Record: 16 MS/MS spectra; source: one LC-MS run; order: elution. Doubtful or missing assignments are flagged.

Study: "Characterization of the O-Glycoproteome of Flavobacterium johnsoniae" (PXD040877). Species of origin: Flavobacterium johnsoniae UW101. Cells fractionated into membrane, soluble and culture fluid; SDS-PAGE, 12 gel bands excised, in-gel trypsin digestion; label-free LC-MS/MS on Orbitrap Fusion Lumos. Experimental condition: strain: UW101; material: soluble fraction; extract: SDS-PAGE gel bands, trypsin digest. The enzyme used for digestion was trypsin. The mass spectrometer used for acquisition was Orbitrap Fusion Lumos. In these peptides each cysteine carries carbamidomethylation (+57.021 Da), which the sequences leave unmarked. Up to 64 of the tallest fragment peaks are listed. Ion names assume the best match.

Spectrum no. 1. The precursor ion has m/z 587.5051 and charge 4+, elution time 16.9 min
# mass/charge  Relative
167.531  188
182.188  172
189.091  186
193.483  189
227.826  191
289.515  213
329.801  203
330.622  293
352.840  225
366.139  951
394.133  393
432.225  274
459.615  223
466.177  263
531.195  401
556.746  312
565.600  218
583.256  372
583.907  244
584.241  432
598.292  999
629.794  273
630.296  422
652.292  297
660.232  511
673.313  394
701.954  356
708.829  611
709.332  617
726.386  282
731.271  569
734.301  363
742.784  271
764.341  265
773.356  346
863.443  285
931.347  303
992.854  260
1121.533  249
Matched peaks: no assignments
Sequences that fit: no confident match
Neutral mass: 2345.991 Da

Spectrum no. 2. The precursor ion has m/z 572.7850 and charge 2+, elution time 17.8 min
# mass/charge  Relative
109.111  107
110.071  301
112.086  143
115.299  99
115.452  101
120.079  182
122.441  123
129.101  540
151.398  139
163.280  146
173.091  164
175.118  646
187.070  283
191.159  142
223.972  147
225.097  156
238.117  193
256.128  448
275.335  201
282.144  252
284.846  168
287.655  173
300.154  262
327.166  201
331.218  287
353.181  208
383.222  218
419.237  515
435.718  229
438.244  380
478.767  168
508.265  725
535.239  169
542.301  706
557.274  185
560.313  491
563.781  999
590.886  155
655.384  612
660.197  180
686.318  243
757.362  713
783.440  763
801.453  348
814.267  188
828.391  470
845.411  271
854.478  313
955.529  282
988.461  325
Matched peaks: 175.118 [y1 +R], 331.218 [y2 +R], 845.411 [y7], 508.265 [y9^2+ +GL], 187.070 [b2 +EG], 300.154 [b3 +L], 557.274 [y4-NH3], 686.318 [y5-NH3], 757.362 [y6-NH3], 828.391 [y7-NH3], 282.144 [b3-H2O], 353.181 [b4-H2O], 563.781 [precursor-H2O^2+], 112.086 [imm R-NH3]
Sequences that fit:
* EGLAAENERR (85%)
* another sequence or form (15%)
Modifications: none
Taxon: Flavobacterium johnsoniae
Neutral mass: 1143.555 Da
Order not fixed by the main ion series: A4-E8

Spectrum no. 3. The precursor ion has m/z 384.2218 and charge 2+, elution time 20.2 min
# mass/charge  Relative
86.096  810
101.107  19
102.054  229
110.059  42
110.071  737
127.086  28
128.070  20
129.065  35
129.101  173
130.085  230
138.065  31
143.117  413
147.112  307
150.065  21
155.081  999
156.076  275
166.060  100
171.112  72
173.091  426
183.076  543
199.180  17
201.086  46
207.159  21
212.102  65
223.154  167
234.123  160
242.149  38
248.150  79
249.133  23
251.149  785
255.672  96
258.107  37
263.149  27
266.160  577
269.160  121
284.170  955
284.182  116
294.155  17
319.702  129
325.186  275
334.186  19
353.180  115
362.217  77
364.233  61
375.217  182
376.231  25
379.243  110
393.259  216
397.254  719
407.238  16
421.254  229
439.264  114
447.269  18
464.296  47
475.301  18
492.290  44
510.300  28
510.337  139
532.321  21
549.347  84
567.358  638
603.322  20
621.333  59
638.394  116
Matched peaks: 147.112 [y1 +K], 284.170 [y2 +H], 397.254 [y3 +L], 510.337 [y4 +L], 255.672 [y4^2+], 567.358 [y5 +G], 284.182 [y5^2+], 638.394 [y6 +A], 319.702 [y6^2+], 201.086 [b2 +EA], 258.107 [b3 +G], 621.333 [b6 +LLH], 129.101 [y1-H2O], 130.085 [y1-NH3], 266.160 [y2-H2O], 379.243 [y3-H2O], 183.076 [b2-H2O], 353.180 [b4-H2O], 603.322 [b6-H2O], 102.054 [a1], 173.091 [a2], 375.217 [precursor-H2O^2+], 129.065 [int AG], 143.117 [int GL-CO], 171.112 [int GL], 223.154 [int LH-CO], 242.149 [int AGL], 251.149 [int LH], 364.233 [int LLH], 421.254 [int GLLH], 86.096 [imm L/I], 101.107 [imm K], 110.071 [imm H]
Sequences that fit:
* EAGLLHK (95%)
Modifications: none
Taxon: Flavobacterium johnsoniae
Neutral mass: 766.429 Da
Order not fixed by the main ion series: none

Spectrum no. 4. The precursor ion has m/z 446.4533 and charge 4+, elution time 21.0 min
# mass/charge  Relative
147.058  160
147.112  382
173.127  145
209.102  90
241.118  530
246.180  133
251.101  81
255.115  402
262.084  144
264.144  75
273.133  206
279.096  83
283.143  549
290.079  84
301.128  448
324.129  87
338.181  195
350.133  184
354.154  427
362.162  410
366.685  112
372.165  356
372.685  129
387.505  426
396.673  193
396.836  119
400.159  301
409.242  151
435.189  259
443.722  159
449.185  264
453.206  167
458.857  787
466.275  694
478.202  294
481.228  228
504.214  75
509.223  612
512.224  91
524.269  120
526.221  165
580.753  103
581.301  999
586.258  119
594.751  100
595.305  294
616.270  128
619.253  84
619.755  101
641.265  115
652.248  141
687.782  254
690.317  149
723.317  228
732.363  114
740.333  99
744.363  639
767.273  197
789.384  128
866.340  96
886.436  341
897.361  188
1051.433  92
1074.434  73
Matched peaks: no assignments
Sequences that fit: no peptide assigned
Neutral mass: 1781.784 Da

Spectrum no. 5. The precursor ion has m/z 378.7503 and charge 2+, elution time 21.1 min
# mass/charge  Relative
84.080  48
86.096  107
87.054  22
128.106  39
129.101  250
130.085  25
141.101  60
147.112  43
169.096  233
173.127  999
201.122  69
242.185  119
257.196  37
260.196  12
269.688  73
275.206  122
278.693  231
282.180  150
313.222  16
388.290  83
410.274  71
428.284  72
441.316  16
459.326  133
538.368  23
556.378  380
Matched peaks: 147.112 [y1 +K], 275.206 [y2 +K], 388.290 [y3 +L], 459.326 [y4 +A], 556.378 [y5 +P], 278.693 [y5^2+], 201.122 [b2 +SI], 129.101 [y1-H2O], 130.085 [y1-NH3], 257.196 [y2-H2O], 441.316 [y4-H2O], 173.127 [a2], 141.101 [int PA-CO], 169.096 [int PA], 242.185 [int LK], 282.180 [int IPA], 313.222 [int ALK], 410.274 [int PALK], 84.080 [imm K-NH3], 86.096 [imm L/I]
Sequences that fit:
* SIPALKK (90%)
Modifications: none
Taxon: Flavobacterium johnsoniae
Neutral mass: 755.486 Da
Order not fixed by the main ion series: S1-I2

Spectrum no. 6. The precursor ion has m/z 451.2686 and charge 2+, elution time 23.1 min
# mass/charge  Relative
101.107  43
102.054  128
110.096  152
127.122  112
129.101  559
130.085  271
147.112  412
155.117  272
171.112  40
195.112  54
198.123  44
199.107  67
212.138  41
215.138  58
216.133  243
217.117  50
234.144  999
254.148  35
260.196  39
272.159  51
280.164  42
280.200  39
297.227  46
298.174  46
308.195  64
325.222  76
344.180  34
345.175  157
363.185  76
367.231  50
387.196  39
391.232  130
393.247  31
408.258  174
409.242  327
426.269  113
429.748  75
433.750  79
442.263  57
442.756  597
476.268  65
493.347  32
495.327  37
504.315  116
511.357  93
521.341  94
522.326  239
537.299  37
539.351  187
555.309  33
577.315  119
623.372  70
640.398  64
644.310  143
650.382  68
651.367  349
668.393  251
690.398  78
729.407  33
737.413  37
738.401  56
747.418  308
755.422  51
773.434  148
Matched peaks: 147.112 [y1 +K], 234.144 [y2 +S], 773.434 [y7], 216.133 [b2 +KS], 555.309 [b5 +IEP], 668.393 [b6 +I], 755.422 [b7 +S], 129.101 [y1-H2O], 130.085 [y1-NH3], 217.117 [y2-NH3], 426.269 [y4-H2O], 198.123 [b2-H2O], 199.107 [b2-NH3], 537.299 [b5-H2O], 650.382 [b6-H2O], 651.367 [b6-NH3], 737.413 [b7-H2O], 738.401 [b7-NH3], 101.107 [a1], 640.398 [a6], 442.263 [precursor-H2O^2+], 442.756 [precursor-NH3^2+], 280.164 [int PIS-H2O], 298.174 [int PIS], 102.054 [imm E]
Sequences that fit:
* KSIEPISK (25%)
* KSIEIPSK (15%)
* another sequence or form (60%)
Neutral mass: 900.523 Da

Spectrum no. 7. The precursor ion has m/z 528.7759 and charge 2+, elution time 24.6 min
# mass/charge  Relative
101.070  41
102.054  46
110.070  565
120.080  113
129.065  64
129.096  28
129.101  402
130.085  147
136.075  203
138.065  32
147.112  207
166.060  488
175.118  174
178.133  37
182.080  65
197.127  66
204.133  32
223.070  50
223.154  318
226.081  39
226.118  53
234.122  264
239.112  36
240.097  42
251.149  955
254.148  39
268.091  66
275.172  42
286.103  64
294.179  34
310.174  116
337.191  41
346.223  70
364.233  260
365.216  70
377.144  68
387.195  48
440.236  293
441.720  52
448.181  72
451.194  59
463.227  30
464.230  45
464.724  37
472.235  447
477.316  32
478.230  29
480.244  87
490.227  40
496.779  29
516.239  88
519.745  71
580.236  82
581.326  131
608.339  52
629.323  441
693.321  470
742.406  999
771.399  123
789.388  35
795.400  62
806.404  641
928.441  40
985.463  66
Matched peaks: 175.118 [y1 +R], 451.194 [y3 +M(+15.99)E], 580.236 [y4 +E], 693.321 [y5 +L], 806.404 [y6 +L], 472.235 [y7^2+ +H], 251.149 [b2 +IH], 364.233 [b3 +L], 477.316 [b4 +L], 441.720 [b7^2+ +EM(+15.99)E], 387.195 [y3-CH4SO], 516.239 [y4-CH4SO], 629.323 [y5-CH4SO], 742.406 [y6-CH4SO], 440.236 [y7-CH4SO^2+], 463.227 [y7-H2O^2+], 346.223 [b3-H2O], 223.154 [a2], 496.779 [precursor-CH4SO^2+], 102.054 [imm E], 110.070 [imm H]
Sequences that fit:
* IHLLEM(+15.99)ER (95%)
Modifications: oxidation on M6
Taxon: Flavobacterium johnsoniae
Neutral mass: 1055.537 Da
Order not fixed by the main ion series: M6-E7

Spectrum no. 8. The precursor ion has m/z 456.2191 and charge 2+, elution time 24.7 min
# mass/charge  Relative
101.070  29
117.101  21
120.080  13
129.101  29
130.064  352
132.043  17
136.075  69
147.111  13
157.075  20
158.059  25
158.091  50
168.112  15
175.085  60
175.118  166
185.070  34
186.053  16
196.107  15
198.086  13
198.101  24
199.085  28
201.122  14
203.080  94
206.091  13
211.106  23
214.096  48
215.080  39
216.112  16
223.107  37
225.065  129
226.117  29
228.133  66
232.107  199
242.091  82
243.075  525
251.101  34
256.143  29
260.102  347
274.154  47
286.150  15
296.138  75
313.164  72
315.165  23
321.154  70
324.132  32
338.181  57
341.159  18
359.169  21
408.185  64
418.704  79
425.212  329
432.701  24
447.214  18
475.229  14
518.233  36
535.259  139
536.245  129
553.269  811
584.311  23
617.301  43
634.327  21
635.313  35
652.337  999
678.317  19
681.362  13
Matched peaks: no assignments
Sequences that fit: unknown
Neutral mass: 910.424 Da

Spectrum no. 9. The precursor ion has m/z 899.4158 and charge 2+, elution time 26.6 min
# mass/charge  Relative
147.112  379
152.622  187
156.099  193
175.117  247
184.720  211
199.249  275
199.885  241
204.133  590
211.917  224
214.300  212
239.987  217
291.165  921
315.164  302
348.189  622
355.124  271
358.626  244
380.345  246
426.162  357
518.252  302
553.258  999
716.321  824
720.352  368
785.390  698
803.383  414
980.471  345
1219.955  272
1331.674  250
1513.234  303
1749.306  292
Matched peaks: 147.112 [y1 +K], 204.133 [y2 +G], 518.252 [y5 +NAE], 720.352 [y7 +TT], 980.471 [y9 +LM(+15.99)], 315.164 [y3-H2O], 803.383 [y8-CH4SO]
Sequences that fit:
* GVESQGM(+15.99)ILM(+15.99)TTNAEGK (85%)
* another sequence or form (15%)
Modifications: oxidation on M7 and oxidation on M10
Taxon: Flavobacterium johnsoniae
Neutral mass: 1796.817 Da
Order not fixed by the main ion series: G1-I8, L9-M10, N13-E15

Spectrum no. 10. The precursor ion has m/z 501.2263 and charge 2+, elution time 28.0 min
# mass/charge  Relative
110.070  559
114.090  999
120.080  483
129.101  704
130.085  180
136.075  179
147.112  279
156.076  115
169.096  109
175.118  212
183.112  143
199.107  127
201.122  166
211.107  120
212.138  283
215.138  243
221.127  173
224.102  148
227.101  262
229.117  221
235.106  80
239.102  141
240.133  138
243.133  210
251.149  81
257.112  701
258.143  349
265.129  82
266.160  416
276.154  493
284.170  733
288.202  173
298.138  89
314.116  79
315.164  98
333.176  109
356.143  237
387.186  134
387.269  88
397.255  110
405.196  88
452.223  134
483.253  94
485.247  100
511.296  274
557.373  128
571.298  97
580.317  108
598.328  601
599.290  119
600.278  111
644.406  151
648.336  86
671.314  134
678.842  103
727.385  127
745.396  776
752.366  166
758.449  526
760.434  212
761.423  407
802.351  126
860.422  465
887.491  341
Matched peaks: 175.118 [y1 +R], 485.247 [y3 +FY], 600.278 [y4 +D], 671.314 [y5 +A], 802.351 [y6 +M], 314.116 [b3-NH3], 120.080 [imm F], 136.075 [imm Y]
Sequences that fit:
* QAMADFYR (85%)
* another sequence or form (15%)
Modifications: none
Taxon: Flavobacterium johnsoniae
Neutral mass: 1000.438 Da
Order not fixed by the main ion series: Q1-A2, F6-Y7

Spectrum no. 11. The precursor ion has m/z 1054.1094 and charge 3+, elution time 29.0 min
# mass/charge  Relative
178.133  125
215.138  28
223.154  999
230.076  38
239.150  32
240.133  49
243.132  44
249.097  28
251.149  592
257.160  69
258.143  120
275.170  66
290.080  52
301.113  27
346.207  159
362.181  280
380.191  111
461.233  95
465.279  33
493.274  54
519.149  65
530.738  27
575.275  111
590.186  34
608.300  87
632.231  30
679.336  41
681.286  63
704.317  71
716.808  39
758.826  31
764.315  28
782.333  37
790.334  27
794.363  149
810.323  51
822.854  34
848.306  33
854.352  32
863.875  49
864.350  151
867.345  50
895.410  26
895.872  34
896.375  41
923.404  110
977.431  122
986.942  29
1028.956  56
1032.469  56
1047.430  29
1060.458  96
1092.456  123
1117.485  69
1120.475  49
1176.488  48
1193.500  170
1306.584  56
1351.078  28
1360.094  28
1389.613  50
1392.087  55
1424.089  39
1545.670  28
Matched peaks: no assignments
Sequences that fit: unknown
Neutral mass: 3159.306 Da

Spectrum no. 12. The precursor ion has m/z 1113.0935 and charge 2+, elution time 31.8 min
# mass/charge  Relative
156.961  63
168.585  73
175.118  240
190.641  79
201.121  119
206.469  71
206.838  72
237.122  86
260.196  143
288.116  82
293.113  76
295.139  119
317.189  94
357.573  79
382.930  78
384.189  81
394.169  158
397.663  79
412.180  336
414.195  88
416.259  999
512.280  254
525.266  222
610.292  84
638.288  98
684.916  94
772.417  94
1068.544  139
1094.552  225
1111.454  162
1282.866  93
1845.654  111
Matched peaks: no assignments
Sequences that fit: no reliable match
Neutral mass: 2224.172 Da

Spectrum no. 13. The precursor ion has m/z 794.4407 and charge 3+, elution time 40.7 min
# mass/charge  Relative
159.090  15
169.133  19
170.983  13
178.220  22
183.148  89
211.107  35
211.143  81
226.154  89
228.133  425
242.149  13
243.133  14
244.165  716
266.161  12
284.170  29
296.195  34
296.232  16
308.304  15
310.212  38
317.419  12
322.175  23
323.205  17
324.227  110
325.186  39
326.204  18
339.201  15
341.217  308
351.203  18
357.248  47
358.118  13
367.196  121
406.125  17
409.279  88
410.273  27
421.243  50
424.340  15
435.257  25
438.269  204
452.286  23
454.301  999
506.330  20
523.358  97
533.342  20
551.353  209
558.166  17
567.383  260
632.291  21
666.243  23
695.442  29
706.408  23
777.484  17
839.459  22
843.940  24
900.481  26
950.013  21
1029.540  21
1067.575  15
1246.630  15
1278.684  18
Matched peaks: no assignments
Sequences that fit: no confident match
Neutral mass: 2380.300 Da

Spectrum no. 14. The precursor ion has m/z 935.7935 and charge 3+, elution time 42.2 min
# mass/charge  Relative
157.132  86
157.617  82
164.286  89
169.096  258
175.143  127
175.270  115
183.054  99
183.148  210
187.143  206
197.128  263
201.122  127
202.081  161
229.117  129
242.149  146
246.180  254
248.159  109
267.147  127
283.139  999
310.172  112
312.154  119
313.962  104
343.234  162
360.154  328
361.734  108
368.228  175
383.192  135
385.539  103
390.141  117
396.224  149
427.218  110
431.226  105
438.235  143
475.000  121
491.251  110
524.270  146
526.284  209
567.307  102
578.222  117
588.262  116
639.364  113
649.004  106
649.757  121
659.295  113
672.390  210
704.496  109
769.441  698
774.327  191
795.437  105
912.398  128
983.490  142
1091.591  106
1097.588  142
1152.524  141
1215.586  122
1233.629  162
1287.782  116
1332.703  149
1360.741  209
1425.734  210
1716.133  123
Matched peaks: no assignments
Sequences that fit: no peptide assigned
Neutral mass: 2804.359 Da

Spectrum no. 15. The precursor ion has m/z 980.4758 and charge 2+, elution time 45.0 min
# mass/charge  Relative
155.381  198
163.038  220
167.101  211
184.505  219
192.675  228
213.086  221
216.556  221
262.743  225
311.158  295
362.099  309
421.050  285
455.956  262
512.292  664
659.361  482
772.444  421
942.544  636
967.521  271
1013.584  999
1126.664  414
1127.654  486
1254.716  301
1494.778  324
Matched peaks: no assignments
Sequences that fit: unassigned
Neutral mass: 1958.937 Da

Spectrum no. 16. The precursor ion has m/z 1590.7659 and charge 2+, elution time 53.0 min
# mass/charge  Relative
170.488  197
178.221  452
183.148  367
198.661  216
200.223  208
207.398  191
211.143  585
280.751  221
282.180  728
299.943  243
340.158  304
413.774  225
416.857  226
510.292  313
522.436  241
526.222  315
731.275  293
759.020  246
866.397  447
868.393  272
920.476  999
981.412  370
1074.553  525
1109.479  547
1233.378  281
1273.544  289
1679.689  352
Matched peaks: no assignments
Sequences that fit: unidentified
Neutral mass: 3179.517 Da